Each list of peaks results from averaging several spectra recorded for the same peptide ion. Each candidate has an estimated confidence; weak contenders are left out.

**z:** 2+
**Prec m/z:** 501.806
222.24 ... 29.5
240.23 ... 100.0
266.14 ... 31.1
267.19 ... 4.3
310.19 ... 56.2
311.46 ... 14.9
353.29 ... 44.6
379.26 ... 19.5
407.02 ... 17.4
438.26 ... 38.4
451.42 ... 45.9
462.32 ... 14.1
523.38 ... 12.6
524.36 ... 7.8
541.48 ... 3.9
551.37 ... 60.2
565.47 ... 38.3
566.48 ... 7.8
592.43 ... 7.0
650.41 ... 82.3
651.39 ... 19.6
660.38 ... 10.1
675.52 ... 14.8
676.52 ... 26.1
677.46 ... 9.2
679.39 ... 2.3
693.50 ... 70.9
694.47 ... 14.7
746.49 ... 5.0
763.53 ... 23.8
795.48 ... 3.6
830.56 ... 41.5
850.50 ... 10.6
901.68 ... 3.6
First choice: TAHQLVL(+6.02)SK
Confidence: 0.99
Elemental formula: C38[13C]6H77N13O13
Theoretical neutral mass: 1001.5965 Da
Intensity explained: 68%
Bonds covered: 6 of 8
Stretches of unproven order: L7-K9
Peaks accounted for:
* 310.19 = b3
* 353.29 = y3
* 407.02 = y7-H2O^2
* 438.26 = b4
* 451.42 = y8^2
* 523.38 = a5
* 551.37 = b5
* 565.47 = y5
* 566.48 = y5 M+1
* 650.41 = b6
* 651.39 = b6 M+1
* 675.52 = y6-H2O
* 676.52 = y6-NH3
* 677.46 = y6-NH3 M+1
* 693.50 = y6
* 694.47 = y6 M+1
* 830.56 = y7
* 901.68 = y8

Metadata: Species sampled: Escherichia coli. For these spectra the fragmentation method was HCD. Fragment tolerance: 0.5 m/z.